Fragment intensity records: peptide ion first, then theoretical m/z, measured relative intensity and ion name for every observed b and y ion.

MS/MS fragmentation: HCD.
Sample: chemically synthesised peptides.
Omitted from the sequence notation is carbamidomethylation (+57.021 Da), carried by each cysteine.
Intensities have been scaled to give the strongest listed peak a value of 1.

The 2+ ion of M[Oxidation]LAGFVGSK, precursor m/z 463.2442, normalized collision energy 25
147.113 0.04 "y1"
234.145 0.03 "y2"
261.127 0.28 "b2"
291.166 0.15 "y3"
332.164 0.17 "b3"
333.184 0.01 "y7^2"
390.235 0.11 "y4"
536.254 0.02 "b5"
537.303 0.04 "y5"
594.325 0.43 "y6"
635.322 0.01 "b6"
665.362 1.00 "y7"
778.446 0.13 "y8"

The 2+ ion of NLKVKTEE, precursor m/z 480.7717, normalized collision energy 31
148.060 0.22 "y1"
228.134 0.18 "b2"
356.229 0.03 "b3"
367.208 0.20 "y6^2"
378.151 0.10 "y3"
407.245 0.08 "b7^2"
423.750 0.18 "y7^2"
455.298 0.13 "b4"
506.246 0.33 "y4"
605.314 0.57 "y5"
684.440 0.05 "b6"
733.409 1.00 "y6"
846.493 0.06 "y7"

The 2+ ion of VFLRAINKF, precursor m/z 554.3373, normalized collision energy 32
166.086 0.27 "y1"
247.144 0.28 "b2"
261.158 0.06 "y4^2"
294.181 0.25 "y2"
360.228 0.03 "b3"
408.224 0.08 "y3"
431.269 0.06 "y7^2"
471.798 0.03 "b8^2"
504.803 0.12 "y8^2"
516.329 0.11 "b4"
587.366 0.14 "b5"
592.345 0.02 "y5"
700.450 0.49 "b6"
748.446 0.06 "y6"
814.493 1.00 "b7"
861.531 0.28 "y7"
942.588 0.18 "b8"
1008.599 0.17 "y8"

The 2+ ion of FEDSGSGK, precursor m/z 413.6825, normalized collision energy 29
147.113 0.12 "y1"
204.134 0.18 "y2"
277.118 0.19 "b2"
291.166 0.12 "y3"
348.188 0.13 "y4"
392.145 0.02 "b3"
435.220 0.39 "y5"
550.247 1.00 "y6"
679.289 0.57 "y7"

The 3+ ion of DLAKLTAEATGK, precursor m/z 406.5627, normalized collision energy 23
147.113 0.07 "y1"
188.613 0.02 "y4^2"
204.134 0.09 "y2"
229.118 0.21 "b2"
288.653 0.02 "y6^2"
300.155 0.02 "b3"
305.182 0.10 "y3"
321.695 0.02 "b6^2"
376.219 0.23 "y4"
421.735 0.01 "b8^2"
428.250 0.02 "b4"
459.766 0.10 "y9^2"
495.285 1.00 "y10^2"
505.262 0.20 "y5"
541.334 0.03 "b5"
551.827 0.03 "y11^2"
576.299 0.12 "y6"
642.382 0.05 "b6"
677.346 0.12 "y7"
713.419 0.06 "b7"
790.430 0.19 "y8"
842.462 0.02 "b8"

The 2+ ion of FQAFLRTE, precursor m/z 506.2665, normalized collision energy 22
249.108 0.02 "y2"
276.134 0.57 "b2"
347.171 0.14 "b3"
382.216 0.02 "b6^2"
405.209 0.08 "y3"
432.732 0.07 "y7^2"
494.240 0.02 "b4"
518.293 0.12 "y4"
665.362 0.23 "y5"
736.399 1.00 "y6"
763.425 0.03 "b6"
864.473 0.03 "b7"